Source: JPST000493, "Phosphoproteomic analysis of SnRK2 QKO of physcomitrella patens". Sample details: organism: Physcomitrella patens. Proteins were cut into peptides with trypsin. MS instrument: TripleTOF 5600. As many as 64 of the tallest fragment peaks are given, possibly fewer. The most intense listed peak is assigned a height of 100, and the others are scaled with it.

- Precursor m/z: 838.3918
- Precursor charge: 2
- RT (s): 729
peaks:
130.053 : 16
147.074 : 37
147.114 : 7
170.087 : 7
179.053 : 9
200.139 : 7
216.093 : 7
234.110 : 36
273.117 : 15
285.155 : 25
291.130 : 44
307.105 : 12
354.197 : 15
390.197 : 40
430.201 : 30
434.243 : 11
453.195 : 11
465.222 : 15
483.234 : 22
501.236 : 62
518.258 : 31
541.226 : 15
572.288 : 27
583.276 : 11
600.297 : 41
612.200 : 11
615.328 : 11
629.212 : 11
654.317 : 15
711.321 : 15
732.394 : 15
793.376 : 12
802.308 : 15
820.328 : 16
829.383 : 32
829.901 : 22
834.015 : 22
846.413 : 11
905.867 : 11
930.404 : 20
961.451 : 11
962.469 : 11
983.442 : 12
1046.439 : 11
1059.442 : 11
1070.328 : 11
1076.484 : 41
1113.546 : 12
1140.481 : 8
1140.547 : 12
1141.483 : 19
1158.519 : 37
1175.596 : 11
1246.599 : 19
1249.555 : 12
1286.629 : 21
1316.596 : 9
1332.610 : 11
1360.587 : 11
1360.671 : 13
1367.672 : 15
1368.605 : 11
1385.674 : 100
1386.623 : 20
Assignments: y1 +Q = 147.074; y2 +S = 234.110; y3 +G = 291.130; y4 +V = 390.197; y5 +Q = 518.258; y7 +TL = 732.394; y9 +DN = 961.451; y10 +D = 1076.484; y12 +AV = 1246.599; b4 = 430.201; b5 +A = 501.236; b6 +V = 600.297; b11 = 1158.519; b13 +QV = 1385.674; y3-H2O = 273.117; y10-NH3 = 1059.442; b6-NH3 = 583.276; b11-NH3 = 1141.483; b13-NH3 = 1368.605; prec-H2O++ = 829.383; int(VNA) = 285.155
Best hit: SEVNAVDDNTLQVGSQ (0.99)
Mods: none | Formula: C67H110N20O30 | Error: -0.4 ppm | Neutral mass: 1674.769 Da | Termini: one end was not made by the enzyme